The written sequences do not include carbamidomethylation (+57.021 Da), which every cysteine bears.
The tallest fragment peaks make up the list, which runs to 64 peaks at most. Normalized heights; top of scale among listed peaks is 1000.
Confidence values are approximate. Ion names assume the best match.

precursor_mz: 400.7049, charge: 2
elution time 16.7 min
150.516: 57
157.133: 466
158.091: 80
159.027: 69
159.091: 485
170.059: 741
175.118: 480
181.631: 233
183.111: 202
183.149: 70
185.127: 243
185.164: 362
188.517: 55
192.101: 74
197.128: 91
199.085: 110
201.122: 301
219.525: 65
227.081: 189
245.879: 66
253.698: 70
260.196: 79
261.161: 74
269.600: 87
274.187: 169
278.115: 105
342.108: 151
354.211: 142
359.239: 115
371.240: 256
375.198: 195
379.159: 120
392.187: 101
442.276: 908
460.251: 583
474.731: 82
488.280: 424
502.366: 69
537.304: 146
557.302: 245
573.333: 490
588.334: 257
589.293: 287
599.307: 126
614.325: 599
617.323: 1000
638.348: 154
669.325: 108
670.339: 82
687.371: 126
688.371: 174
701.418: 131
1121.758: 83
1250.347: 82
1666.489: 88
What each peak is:
158.091 y1-NH3
159.091 imm. W
175.118 y1
274.187 y2
354.211 y3-NH3
371.240 y3
442.276 y4
557.302 y5
614.325 y6
First choice: WGDAPVR
Confidence: 0.99
Close rivals: -
Modified residues: none; Monoisotopic mass: 799.3977 Da; Precursor error: -3.0 ppm; Intensity explained: 27%; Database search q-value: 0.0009; Precursor neutral mass: 799.395 Da

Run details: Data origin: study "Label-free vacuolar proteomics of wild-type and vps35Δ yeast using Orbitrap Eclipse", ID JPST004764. Organism: Saccharomyces cerevisiae. Sample details: strain: BY4741; material: isolated vacuoles; genotype: vps35 deletion; time: stationary phase. The protease here was trypsin. Fragment spectra were generated by HCD and measured on Orbitrap Eclipse.